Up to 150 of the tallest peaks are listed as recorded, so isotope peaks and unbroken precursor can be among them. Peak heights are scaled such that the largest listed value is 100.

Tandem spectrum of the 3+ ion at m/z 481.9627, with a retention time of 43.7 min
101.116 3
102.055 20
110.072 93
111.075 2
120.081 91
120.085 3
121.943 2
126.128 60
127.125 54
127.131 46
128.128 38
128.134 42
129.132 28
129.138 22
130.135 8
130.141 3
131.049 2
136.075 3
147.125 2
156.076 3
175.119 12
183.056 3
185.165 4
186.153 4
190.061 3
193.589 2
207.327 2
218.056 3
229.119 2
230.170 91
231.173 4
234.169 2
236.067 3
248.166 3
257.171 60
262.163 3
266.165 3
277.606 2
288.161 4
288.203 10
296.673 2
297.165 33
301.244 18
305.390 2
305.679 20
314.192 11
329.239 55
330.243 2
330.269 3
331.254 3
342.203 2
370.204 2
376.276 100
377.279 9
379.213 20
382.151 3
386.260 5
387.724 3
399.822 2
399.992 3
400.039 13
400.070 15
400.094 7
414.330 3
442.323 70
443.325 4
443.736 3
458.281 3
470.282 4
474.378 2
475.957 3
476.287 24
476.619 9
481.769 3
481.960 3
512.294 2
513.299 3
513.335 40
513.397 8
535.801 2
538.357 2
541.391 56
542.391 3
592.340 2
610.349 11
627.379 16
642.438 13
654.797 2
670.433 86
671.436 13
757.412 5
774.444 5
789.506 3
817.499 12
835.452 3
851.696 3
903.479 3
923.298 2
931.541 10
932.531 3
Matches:
1. (+229.16)-VLVEFNHK(+229.16) (high, 99%)
Elemental formula: C62[13C]8H112N14[15N]2O16; Calculated monoisotopic mass: 1442.8651 Da; Precursor mass error: +0.8 ppm; From protein: COMM domain containing 10 (Commd10, Q68FS9); Protein positions: 216-223; Species: Rattus norvegicus; Order not shown by the fragments: none
What each peak is: 102.055 = imm E, 110.072 = imm H, 111.075 = imm H iso1, 120.081 = imm F, 126.128 = reporter ion, 127.125 = reporter ion, 127.131 = reporter ion, 128.128 = reporter ion, 128.134 = reporter ion, 129.132 = reporter ion, 129.138 = reporter ion, 130.135 = reporter ion, 130.141 = reporter ion, 229.119 = int. VE, 230.170 = whole tag, 231.173 = whole tag iso1, 257.171 = y2++, 301.244 = a1, 305.679 = y3-NH3++, 314.192 = y3++, 329.239 = b1, 330.243 = b1 iso1, 342.203 = int. LVE, 376.276 = y1, 377.279 = y1 iso1, 379.213 = y4-NH3++, 387.724 = y4++, 414.330 = a2, 442.323 = b2, 443.325 = b2 iso1, 443.736 = y5-NH3++, 475.957 = precursor-H2O+++, 476.287 = precursor-NH3+++, 476.619 = precursor-NH3+++ iso1, 481.960 = precursor+++, 513.335 = y2, 513.397 = a3, 541.391 = b3, 542.391 = b3 iso1, 610.349 = y3-NH3, 627.379 = y3, 642.438 = a4, 670.433 = b4, 671.436 = b4 iso1, 757.412 = y4-NH3, 774.444 = y4, 789.506 = a5, 817.499 = b5, 903.479 = y5, 931.541 = b6

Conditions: Species of origin: Rattus norvegicus. Thermal proteome profiling is applied to tissues from animals dosed with the histone deacetylase inhibitor panobinostat, and to whole blood, to map proteome-wide thermal stability and organ-specific target and off-target engagement. Samples heated across a temperature range are multiplexed with TMT10 labels, so each run holds several temperature points. Protease for the digest: trypsin. MS instrument: Q Exactive | fragmentation: HCD.